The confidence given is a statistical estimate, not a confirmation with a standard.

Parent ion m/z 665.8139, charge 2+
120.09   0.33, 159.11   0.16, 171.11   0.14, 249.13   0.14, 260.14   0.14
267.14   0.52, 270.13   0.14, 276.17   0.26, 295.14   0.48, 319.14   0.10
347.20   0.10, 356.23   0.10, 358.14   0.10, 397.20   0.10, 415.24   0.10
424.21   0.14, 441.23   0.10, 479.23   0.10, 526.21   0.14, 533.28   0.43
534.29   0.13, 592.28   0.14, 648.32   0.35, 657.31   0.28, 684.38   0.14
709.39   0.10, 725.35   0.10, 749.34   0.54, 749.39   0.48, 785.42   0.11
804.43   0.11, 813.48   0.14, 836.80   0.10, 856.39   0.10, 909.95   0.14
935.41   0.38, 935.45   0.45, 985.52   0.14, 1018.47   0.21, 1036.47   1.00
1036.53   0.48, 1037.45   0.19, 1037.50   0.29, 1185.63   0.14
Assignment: FFTWTDWATR (0.99)
PTMs: none; Share of listed intensity explained: 39%; Neutral mass: 1329.613 Da; Residues the ladder does not order: W4-T5, T9-R10
Labelled peaks:
y2 276.17
y3 347.20
y4 533.28
y5 648.32
y7 935.45
y8 1036.47
y9++ 592.28
b2 295.14
y8-H2O 1018.47
b8-H2O 1037.45
precursor-NH3++ 657.31

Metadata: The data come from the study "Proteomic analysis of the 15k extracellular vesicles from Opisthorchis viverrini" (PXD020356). Sample source (organism): Opisthorchis viverrini. Sample details: material: extracellular vesicles pelleting at 15,000 g (microvesicles); extract: EV cargo (luminal) proteins. Enzyme used for proteolysis: trypsin. The spectra were recorded on TripleTOF 6600.